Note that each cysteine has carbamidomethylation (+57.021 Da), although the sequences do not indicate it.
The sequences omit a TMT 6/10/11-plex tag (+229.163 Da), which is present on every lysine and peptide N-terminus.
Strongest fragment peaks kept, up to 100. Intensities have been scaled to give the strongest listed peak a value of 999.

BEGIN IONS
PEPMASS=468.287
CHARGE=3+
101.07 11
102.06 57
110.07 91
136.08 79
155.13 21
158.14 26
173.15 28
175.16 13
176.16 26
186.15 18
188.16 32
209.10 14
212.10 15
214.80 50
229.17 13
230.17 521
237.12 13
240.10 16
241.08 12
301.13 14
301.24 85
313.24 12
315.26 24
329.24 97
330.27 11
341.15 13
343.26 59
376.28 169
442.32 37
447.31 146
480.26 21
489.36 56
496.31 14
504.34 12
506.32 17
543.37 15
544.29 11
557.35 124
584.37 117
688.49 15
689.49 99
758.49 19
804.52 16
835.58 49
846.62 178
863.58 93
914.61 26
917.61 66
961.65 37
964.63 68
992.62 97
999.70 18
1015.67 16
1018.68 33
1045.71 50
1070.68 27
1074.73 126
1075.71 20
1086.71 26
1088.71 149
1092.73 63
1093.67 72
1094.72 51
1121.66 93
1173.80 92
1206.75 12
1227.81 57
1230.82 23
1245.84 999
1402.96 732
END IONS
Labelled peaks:
- 376.28: y1 +K
- 504.34: y2 +Q
- 329.24: b1 +V
- 442.32: b2 +L
- 543.37: b3 +T
- 301.24: a1
- 101.07: immonium Q
- 230.17: cleaved tag
Peptide candidates:
  VLTVPCQK	0.90
Chemical formula: C57[13C]8H113N13[15N]2O16S
Calculated mass: 1401.8420 Da
Bond coverage: 5 of 7
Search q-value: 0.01
Protein's organism: Homo sapiens

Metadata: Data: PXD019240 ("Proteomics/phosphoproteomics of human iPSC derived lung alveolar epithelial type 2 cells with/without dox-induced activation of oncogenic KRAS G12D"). The sample material stems from Homo sapiens. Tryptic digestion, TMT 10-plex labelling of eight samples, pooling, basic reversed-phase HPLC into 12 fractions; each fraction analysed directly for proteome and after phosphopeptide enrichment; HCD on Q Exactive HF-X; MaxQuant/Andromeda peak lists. Conditions of this sample: strain: iPSC line with NKX2-1 GFP and SFTPC tdTomato reporters; material: iPSC-derived alveolar epithelial type 2 cells; genotype: doxycycline-inducible KRAS G12D in AAVS1; extract: whole proteome; tmt mix: doxycycline vs vehicle. Peptides were generated by digestion with trypsin. Data were collected on Q Exactive HF-X. Processing: isotope clusters collapsed and converted to charge 1; other peaks left as measured.